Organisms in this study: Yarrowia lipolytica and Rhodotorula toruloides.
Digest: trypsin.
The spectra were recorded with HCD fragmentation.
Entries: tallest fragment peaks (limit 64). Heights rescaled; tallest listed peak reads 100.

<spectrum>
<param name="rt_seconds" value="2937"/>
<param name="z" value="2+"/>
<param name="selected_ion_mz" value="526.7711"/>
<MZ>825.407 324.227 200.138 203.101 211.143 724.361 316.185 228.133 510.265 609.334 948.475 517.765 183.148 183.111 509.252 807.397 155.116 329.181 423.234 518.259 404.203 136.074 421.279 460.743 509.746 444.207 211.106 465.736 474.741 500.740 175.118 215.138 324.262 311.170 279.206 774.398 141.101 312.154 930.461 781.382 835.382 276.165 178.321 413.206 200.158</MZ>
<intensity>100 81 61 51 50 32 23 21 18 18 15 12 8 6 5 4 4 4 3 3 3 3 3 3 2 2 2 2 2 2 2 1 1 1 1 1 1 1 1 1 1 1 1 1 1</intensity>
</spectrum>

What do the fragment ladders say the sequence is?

Neutral precursor mass: 1051.528 Da, from m/z 526.7711 at charge 2+.

Series: y; read from: C-terminus; start: water plus a proton (19.018):
y1 175.118: +156.100 = R
y2 276.165: +101.047 = T
y3 423.234: +147.069 = F
y4 510.265: +87.031 = S
y5 609.334: +99.069 = V
y6 724.361: +115.027 = D
y7 825.407: +101.046 = T
Going from the last y ion to the whole peptide (MH+): 227.13 = possibly A + R, or L/I + N, or Q + V (order not shown)

Here is the b series, read from the N-terminus and starting from a proton (1.007):
b2 228.133: +227.126 = possibly A + R, or L/I + N, or Q + V (order not shown)
b3 329.181: +101.048 = T
b4 444.207: +115.026 = D

Sequence with mass gaps: [227.126]TDVSFTR.

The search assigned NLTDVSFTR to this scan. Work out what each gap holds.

NL weighs 227.127, for the gap of 227.126.
The whole peptide comes to 1051.530 Da, against 1051.528 measured.

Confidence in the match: very strong
Peak identities: y7 (825.407), a2 (200.138), y6 (724.361), b2 (228.133), y4 (510.265), y5 (609.334), p-H2O^2+ (517.765), y7-H2O (807.397), b3 (329.181), y3 (423.234), p-NH3^2+ (518.259), y7-H2O^2+ (404.203), y8-H2O^2+ (460.743), b4 (444.207), b2-NH3 (211.106), y1 (175.118), LT internal (215.138), b3-H2O (311.170), b3-NH3 (312.154), y2 (276.165), y7^2+ (413.206)